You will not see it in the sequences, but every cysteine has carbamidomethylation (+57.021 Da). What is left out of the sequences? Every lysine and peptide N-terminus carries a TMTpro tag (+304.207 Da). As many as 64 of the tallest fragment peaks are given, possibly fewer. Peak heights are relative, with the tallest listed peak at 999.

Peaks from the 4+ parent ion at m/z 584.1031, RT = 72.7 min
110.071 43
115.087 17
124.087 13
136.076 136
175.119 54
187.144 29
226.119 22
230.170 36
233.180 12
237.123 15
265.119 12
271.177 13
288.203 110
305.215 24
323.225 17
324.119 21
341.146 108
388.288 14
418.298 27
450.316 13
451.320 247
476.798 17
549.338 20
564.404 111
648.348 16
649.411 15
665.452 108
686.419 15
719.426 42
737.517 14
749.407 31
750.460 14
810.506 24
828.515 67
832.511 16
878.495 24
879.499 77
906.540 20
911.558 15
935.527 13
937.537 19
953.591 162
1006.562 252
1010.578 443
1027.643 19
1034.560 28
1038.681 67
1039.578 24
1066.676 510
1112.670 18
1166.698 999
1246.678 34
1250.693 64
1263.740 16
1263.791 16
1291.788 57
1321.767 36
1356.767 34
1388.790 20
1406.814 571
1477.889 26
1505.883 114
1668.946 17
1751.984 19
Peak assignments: 451.320 y1 +K, 564.404 y2 +I, 665.452 y3 +T, 828.515 y4 +Y, 737.517 b1 +K, 953.591 b3 +SE, 1066.676 b4 +L, 1291.788 b6 +PQ, 1406.814 b7 +D, 1505.883 b8 +V, 1668.946 b9 +Y, 810.506 y4-H2O, 1250.693 y8-NH3, 1751.984 b10-H2O, 1038.681 a4, 1263.791 a6, 1477.889 a8, 226.119 int(PQ), 237.123 int(YT-CO), 265.119 int(YT), 341.146 int(PQD), 136.076 imm Y, 305.215 cleaved tag
Peptide matches:
1) KSELPQDVYTIK [99%]
Mods: only the fixed ones
Error: +0.4 ppm
Cleavages seen: 9 of 11
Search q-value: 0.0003
From protein: Serine/threonine-protein phosphatase 2A 56 kDa regulatory subunit (Ppp2r5d, A0A8I6A6K6)
Protein's organism: Rattus norvegicus
Precursor neutral mass: 2332.383 Da

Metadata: Species sampled: Rattus norvegicus. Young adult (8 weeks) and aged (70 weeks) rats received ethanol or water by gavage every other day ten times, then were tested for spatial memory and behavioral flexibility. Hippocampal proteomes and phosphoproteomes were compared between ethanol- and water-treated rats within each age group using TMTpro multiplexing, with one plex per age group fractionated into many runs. Sample conditions: material: hippocampus; time: young adult (8 weeks old at start); tmt mix: ethanol gavage and water gavage rats; fraction: 8. Proteins were cut into peptides with trypsin. Acquisition was done on Q Exactive HF.